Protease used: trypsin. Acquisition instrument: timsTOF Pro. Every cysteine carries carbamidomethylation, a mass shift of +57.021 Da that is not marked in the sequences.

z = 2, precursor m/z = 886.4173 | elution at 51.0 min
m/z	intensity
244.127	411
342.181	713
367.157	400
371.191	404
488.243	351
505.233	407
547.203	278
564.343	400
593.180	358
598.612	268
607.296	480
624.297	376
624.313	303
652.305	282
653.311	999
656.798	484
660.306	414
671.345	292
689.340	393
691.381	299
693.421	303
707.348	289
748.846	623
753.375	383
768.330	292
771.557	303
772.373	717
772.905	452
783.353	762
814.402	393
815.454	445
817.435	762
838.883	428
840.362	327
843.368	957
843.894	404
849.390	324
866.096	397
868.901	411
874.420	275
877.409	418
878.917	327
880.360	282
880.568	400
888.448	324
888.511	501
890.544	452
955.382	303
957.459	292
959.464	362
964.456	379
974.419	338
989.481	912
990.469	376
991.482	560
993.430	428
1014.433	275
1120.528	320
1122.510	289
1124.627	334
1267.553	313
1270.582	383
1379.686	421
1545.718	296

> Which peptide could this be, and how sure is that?
1. PMLYFMGDKDGQLEK (confidence 0.99)

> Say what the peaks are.
- 989.481: y9
- 783.353: b6
- 817.435: y7
- 772.373: y13^2
- 342.181: b3
- 748.846: b13^2
- 877.409: p-18^2
- 371.191: internal QLE
- 689.340: y6
- 840.362: b7
- 1120.528: y10
- 624.313: a5
- 955.382: b8
- 671.345: y6-18
- 652.305: b5

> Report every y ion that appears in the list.
y6, y7, y9, y10 and y13.

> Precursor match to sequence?
m/z calculated: 886.4233. Resulting error: -6.8 ppm.

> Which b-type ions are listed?
b3, b5, b6, b7, b8 and b13.